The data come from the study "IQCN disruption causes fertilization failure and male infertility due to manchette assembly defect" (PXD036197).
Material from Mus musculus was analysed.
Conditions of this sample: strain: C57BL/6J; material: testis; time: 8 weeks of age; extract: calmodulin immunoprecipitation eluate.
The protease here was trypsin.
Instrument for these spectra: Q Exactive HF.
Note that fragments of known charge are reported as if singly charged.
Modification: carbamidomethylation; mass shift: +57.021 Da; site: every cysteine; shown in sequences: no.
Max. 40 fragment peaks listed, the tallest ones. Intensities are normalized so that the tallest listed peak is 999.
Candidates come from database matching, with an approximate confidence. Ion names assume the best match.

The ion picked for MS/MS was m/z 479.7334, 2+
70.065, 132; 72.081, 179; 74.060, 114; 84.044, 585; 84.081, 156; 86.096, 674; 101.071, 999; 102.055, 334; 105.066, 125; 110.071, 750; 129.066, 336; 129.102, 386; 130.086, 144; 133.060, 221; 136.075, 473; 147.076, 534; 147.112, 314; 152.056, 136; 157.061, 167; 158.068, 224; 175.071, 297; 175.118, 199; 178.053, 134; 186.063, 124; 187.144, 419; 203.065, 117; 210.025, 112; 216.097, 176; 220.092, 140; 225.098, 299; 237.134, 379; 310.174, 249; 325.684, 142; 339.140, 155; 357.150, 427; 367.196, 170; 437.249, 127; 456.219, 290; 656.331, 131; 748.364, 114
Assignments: y1 133.060 | y2 220.092 | y3 357.150 | y4 456.219 | y6 656.331 | b2 175.071 | y2-NH3 203.065 | y3-H2O 339.140 | b2-H2O 157.061 | a2 147.076 | int(SIVH) 437.249 | immonium V 72.081 | immonium Q-NH3 84.044 | immonium L/I 86.096 | immonium Q 101.071 | immonium H 110.071
Top candidate: SSQSIVHSN
ID confidence: 0.70
Other possibilities: SSQSLVHSN (confidence 0.25)